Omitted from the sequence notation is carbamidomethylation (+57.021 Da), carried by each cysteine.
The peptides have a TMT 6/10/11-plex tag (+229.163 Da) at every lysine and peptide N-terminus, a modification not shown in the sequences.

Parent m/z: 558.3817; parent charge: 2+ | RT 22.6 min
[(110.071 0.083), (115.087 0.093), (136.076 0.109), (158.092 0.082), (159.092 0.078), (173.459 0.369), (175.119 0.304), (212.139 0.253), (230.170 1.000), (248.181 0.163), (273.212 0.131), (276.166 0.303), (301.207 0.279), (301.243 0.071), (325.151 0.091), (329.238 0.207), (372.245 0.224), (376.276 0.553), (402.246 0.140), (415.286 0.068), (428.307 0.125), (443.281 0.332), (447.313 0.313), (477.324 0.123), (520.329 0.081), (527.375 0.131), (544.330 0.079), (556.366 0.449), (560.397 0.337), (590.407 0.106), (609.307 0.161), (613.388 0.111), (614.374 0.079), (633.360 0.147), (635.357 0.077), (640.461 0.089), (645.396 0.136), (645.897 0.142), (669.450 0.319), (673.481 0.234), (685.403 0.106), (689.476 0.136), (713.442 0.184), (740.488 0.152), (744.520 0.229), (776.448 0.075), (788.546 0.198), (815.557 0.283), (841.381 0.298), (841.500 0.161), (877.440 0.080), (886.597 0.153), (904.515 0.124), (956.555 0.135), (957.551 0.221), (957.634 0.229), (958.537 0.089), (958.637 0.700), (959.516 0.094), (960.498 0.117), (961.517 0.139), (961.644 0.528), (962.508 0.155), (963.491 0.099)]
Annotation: 230.17 (cleaved tag); 273.21 (a1); 301.21 (b1); 372.25 (b2); 376.28 (y1); 415.29 (a3); 443.28 (b3); 447.31 (y2); 556.37 (b4); 560.40 (y3); 669.45 (b5); 673.48 (y4); 740.49 (b6); 744.52 (y5); 815.56 (y6)
Interpretation: AAALLAK (95%)
Modifications: only the fixed ones; Formula: C46[13C]8H96N10[15N]2O12; Error: +0.8 ppm; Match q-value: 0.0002; Precursor neutral mass: 1114.749 Da; Residues the ladder does not order: none

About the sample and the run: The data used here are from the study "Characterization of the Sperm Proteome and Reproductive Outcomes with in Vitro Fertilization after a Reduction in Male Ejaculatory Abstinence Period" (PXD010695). Source organism: Homo sapiens. The sample: material: sperm from semen; clinical group: normal. Protein digestion was performed with trypsin. Instrument and fragmentation method: Orbitrap Fusion, HCD.